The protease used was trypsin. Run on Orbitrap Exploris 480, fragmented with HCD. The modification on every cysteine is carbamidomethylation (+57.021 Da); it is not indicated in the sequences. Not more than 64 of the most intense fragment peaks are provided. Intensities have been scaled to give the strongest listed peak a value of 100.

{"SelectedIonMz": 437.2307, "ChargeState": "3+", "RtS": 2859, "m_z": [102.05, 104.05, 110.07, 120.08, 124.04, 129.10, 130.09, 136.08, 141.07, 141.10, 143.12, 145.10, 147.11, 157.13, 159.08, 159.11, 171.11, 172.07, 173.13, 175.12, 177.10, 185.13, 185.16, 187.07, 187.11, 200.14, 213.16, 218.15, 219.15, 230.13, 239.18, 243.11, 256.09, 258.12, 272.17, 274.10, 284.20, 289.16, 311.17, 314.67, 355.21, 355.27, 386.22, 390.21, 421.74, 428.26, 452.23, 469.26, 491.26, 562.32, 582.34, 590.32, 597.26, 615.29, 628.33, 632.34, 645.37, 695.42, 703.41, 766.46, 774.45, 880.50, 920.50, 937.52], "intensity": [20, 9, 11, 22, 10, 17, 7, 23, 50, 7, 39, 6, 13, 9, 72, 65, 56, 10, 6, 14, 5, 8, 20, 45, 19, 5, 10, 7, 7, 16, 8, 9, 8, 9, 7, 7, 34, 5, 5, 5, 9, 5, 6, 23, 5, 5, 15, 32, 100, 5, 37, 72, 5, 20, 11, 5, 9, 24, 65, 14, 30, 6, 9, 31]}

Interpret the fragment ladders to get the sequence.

The 3+ precursor ion, m/z 437.2307, has neutral mass 1308.670 Da.

We read the y series from the C-terminus, starting from water plus a proton (19.018):
y1 147.11: +128.09 = K
y2 218.15: +71.04 = A
y3 355.21: +137.06 = H
y4 469.26: +114.05 = N
y5 582.34: +113.08 = L/I
y6 695.42: +113.08 = L/I
y7 766.46: +71.04 = A
y8 880.50: +114.04 = N
y9 937.52: +57.02 = G
Gap from the last y ion to MH+: 372.16 = a mass that would fit W + W

b ladder, read from the N-terminal end, beginning with a proton (1.007):
b? 187.07: +186.06 = possibly W, or A + D, or E + G (order not shown)
b? 274.10: +87.03 = S

Joining the ladders at b 274.10 and y 937.52: 99.06 = V

Result: <gap 186.06>SVGNALLNHAK, incomplete where a mass is shown. Leu and Ile weigh the same, so both are written L.

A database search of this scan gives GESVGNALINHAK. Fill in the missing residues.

Gap 186.06 -> GE (186.064)
Whole peptide: calculated 1308.679 Da, measured 1308.670.

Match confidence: probable, 90%
What each peak is:
  147.11 y1 +K
  218.15 y2 +A
  355.21 y3 +H
  469.26 y4 +N
  582.34 y5 +I
  695.42 y6 +L
  766.46 y7 +A
  880.50 y8 +N
  937.52 y9 +G
  562.32 y11++ +SV
  187.07 b2 +GE
  274.10 b3 +S
  129.10 y1-H2O
  130.09 y1-NH3
  200.14 y2-H2O
  452.23 y4-NH3
  920.50 y9-NH3
  256.09 b3-H2O
  597.26 b7-H2O
  159.08 a2
  243.11 internal GNA
  102.05 immonium E
  110.07 immonium H